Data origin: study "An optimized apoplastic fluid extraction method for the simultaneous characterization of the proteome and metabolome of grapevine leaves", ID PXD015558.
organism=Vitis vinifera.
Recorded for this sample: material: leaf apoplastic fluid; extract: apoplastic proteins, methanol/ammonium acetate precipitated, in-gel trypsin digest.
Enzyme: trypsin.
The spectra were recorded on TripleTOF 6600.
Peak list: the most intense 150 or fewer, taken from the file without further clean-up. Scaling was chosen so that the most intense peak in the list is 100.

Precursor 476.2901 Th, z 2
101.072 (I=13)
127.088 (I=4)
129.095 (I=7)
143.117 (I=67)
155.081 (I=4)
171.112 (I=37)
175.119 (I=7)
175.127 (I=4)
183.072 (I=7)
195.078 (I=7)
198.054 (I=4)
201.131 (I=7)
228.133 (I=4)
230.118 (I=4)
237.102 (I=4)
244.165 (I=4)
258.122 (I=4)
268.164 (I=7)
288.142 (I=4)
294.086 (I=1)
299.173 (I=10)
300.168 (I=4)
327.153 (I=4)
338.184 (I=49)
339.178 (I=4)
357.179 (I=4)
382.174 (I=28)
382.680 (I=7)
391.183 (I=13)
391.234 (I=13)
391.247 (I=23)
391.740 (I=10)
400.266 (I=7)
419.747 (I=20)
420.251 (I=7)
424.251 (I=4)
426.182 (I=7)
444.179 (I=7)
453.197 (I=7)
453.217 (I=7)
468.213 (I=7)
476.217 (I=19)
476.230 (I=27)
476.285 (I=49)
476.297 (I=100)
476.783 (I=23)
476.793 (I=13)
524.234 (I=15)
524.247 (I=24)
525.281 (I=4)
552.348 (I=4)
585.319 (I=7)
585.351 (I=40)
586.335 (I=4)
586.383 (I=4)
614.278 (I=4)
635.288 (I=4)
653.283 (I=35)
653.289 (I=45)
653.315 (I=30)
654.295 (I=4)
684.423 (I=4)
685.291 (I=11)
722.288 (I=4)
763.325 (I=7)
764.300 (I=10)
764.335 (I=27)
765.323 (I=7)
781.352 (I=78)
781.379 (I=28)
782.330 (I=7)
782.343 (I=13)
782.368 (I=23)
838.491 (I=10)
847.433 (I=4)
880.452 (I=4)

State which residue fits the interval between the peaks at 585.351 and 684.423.
The separation is 99.072, consistent with valine (V) at residue mass 99.068.

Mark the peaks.
143.117 (a2); 476.285 (p 2+); 585.351 (y5); 171.112 (b2); 476.783 (p 2+ isotope); 419.747 (y8 2+); 101.072 (imm. Q); 391.234 (y7 2+); 476.793 (p 2+ isotope); 391.740 (y7 2+ isotope); 838.491 (y8); 175.119 (y1); 268.164 (b3); 400.266 (y3); 420.251 (y8 2+ isotope); 424.251 (b5); 684.423 (y6)

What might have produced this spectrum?
1. LGPVGQPKR (confidence 0.99)

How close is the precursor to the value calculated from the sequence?
-0.5 ppm, based on a calculated m/z of 476.2904.

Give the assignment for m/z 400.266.
Ion: y3. m/z: 400.266. Corresponds to the last 3 residues (PKR), charge 1+.